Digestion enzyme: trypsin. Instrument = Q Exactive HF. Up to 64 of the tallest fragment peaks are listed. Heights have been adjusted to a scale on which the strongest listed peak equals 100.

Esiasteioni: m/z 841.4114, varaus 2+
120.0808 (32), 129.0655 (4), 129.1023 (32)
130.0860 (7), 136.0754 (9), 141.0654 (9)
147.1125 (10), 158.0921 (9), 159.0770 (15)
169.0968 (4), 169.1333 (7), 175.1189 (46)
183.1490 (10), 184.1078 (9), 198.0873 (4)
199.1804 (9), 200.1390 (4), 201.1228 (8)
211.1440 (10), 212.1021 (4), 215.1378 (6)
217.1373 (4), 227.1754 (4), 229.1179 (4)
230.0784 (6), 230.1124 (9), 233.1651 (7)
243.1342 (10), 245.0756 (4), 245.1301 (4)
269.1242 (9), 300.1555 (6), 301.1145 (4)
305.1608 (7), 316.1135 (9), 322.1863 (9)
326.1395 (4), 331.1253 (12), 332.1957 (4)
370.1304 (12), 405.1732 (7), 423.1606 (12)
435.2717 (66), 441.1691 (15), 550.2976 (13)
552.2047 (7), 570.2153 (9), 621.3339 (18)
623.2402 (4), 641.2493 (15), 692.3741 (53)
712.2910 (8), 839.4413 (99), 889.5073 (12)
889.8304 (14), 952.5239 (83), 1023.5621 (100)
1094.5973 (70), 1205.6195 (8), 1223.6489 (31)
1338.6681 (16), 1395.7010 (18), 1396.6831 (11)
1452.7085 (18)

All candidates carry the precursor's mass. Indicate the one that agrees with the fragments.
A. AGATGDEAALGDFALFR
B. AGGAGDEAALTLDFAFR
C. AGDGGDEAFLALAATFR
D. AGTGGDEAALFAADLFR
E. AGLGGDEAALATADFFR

Answer: D
For the b and y ions, the match counts are 4 for A, 3 for B, 4 for C, 16 for D and 3 for E.

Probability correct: 0.99
Peak annotations:
| m/z | ion |
|---|---|
| 120.0808 | immonium F |
| 129.0655 | b_2 |
| 141.0654 | GT-H2O internal |
| 158.0921 | y_1-NH3 |
| 159.0770 | GT internal |
| 175.1189 | y_1 |
| 201.1228 | DL-CO internal |
| 212.1021 | b_3-H2O |
| 229.1179 | DL internal |
| 230.0784 | GGD internal |
| 230.1124 | b_3 |
| 245.0756 | DE internal |
| 269.1242 | b_4-H2O |
| 300.1555 | ADL internal |
| 305.1608 | y_2-NH3 |
| 316.1135 | DEA internal |
| 322.1863 | y_2 |
| 331.1253 | TGGD internal |
| 332.1957 | ALF internal |
| 405.1732 | FAAD internal |
| 435.2717 | y_3 |
| 441.1691 | b_6-H2O |
| 550.2976 | y_4 |
| 570.2153 | b_7-H2O |
| 621.3339 | y_5 |
| 641.2493 | b_8-H2O |
| 692.3741 | y_6 |
| 712.2910 | b_9-H2O |
| 839.4413 | y_7 |
| 952.5239 | y_8 |
| 1023.5621 | y_9 |
| 1094.5973 | y_10 |
| 1205.6195 | y_11-H2O |
| 1223.6489 | y_11 |
| 1338.6681 | y_12 |
| 1395.7010 | y_13 |
| 1452.7085 | y_14 |